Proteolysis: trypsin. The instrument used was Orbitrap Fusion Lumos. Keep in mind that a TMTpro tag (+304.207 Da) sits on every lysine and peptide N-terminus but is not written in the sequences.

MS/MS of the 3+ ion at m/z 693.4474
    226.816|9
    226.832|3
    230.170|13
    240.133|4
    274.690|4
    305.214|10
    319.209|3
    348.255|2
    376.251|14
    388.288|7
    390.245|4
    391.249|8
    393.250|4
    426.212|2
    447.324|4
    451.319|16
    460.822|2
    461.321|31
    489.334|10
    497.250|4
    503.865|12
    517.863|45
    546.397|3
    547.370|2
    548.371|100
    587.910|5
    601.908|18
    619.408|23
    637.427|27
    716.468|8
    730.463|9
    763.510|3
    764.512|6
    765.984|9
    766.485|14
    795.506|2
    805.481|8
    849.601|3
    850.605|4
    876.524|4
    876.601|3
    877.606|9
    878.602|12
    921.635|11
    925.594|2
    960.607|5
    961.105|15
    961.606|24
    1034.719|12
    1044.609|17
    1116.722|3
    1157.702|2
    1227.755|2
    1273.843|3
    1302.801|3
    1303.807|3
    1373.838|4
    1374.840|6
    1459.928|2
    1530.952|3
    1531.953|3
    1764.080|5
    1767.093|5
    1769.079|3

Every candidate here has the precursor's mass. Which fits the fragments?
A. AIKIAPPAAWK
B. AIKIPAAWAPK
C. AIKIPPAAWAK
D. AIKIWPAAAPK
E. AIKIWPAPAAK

B: AIKIPAAWAPK. Matching the b and y ions to the spectrum gives 14 for A, 22 for B, 11 for C, 17 for D and 10 for E.

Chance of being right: 99%
Fragment annotation:
| m/z | ion |
|---|---|
| 240.13 | int PAA |
| 274.69 | y2++ |
| 305.21 | intact tag |
| 348.26 | a1+ |
| 376.25 | b1+ |
| 426.21 | int PAAW |
| 451.32 | y1+ |
| 461.32 | b3++ |
| 489.33 | b2+ |
| 497.25 | int PAAWA |
| 517.86 | b4++ |
| 548.37 | y2+ |
| 601.91 | b6++ |
| 619.41 | y3+ |
| 637.43 | b7++ |
| 730.46 | b8++ |
| 765.98 | b9++ |
| 766.49 | b9++ isotope |
| 795.51 | y9++ |
| 805.48 | y4+ |
| 876.52 | y5+ |
| 921.64 | b3+ |
| 1034.72 | b4+ |
| 1044.61 | y7+ |
| 1157.70 | y8+ |
| 1273.84 | b7+ |
| 1459.93 | b8+ |
| 1530.95 | b9+ |
| 1531.95 | b9+ isotope |